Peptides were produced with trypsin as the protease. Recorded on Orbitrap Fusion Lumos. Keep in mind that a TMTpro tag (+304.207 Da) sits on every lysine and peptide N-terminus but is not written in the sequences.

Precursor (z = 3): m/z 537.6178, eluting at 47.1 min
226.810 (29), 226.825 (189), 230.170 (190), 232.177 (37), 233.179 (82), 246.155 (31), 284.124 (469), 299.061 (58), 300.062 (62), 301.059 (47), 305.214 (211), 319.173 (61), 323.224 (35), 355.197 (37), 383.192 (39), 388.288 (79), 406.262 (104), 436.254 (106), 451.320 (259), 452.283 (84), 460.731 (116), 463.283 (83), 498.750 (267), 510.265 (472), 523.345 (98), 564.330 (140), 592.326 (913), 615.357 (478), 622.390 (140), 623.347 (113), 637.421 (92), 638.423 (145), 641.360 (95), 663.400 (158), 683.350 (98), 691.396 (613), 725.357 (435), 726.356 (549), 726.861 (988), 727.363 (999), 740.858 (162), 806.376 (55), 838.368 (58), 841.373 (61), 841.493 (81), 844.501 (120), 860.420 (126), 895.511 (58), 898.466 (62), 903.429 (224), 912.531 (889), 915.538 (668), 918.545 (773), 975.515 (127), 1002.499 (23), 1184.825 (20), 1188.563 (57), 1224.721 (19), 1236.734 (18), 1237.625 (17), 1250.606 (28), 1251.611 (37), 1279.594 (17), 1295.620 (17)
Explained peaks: 246.155 = y(2), 615.357 = y(6), 460.731 = y(9)++, 510.265 = y(10)++, 406.262 = b(1), 463.283 = b(2), 592.326 = b(3), 691.396 = b(4), 1237.625 = b(10), 806.376 = y(8)-NH3, 903.429 = y(9)-NH3, 1002.499 = y(10)-NH3, 1188.563 = y(12)-NH3, 564.330 = a(3), 663.400 = a(4), 383.192 = internal-GEVP, 305.214 = whole tag
Candidate sequences:
  TGEVPADVAAQAR, carrying a sodium ion in place of a proton (+21.982 Da) at an undetermined site (fairly confident)